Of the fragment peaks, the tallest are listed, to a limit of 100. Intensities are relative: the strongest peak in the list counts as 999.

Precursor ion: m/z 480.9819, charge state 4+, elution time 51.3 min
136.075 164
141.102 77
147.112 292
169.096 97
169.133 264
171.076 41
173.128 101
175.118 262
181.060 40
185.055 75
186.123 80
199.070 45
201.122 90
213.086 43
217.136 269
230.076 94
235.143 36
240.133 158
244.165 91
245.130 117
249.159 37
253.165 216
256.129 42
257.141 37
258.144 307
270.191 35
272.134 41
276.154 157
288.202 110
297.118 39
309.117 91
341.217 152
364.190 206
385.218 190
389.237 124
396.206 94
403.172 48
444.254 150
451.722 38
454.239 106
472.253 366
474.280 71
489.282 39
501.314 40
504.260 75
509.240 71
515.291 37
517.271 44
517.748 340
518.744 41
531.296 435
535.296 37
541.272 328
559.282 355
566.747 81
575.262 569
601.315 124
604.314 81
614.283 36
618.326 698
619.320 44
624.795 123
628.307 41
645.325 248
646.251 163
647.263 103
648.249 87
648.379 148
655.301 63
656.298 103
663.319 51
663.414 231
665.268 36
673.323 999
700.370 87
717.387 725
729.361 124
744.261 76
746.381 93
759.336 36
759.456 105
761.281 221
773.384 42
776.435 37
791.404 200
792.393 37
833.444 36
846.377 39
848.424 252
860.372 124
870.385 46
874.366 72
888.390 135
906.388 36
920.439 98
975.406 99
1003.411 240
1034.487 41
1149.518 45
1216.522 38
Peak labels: 147.11 is y1, 276.15 is y2, 389.24 is y3, 504.26 is y4, 791.40 is y6, 396.21 is y6++, 920.44 is y7, 1034.49 is y8, 517.75 is y8++, 1149.52 is y9, 575.26 is y9++, 624.80 is y10++, 270.19 is b2, 385.22 is b3, 472.25 is b4, 559.28 is b5, 673.32 is b6, 258.14 is y2-H2O, 451.72 is y7-H2O++, 509.24 is y8-NH3++, 566.75 is y9-NH3++, 253.17 is b2-NH3, 454.24 is b4-H2O, 541.27 is b5-H2O, 656.30 is b6-NH3, 870.39 is b8-NH3, 444.25 is a4, 645.33 is a6, 403.17 is int MRD
Potential peptides:
* LRDSSNVDNEMRDIEK 0.99
Molecular formula: C76H129N25O31S
Monoisotopic mass: 1919.9007 Da
Precursor mass error: -1.1 ppm
Intensity explained: 42%
Bonds covered: 13 of 15
From protein: SLC2A13 (MEDL_59130, A0A8S3UT14)
Protein positions: 225-240
Organism: Mytilus edulis
Measured neutral mass: 1919.898 Da

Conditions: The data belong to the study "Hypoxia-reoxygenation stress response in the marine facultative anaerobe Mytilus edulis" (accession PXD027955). Source species: Mytilus edulis. Recorded for this sample: material: digestive gland mitochondria; extract: phosphoprotein enrichment; treatment: normoxic control. The proteins underwent trypsin digestion. MS used: Q Exactive.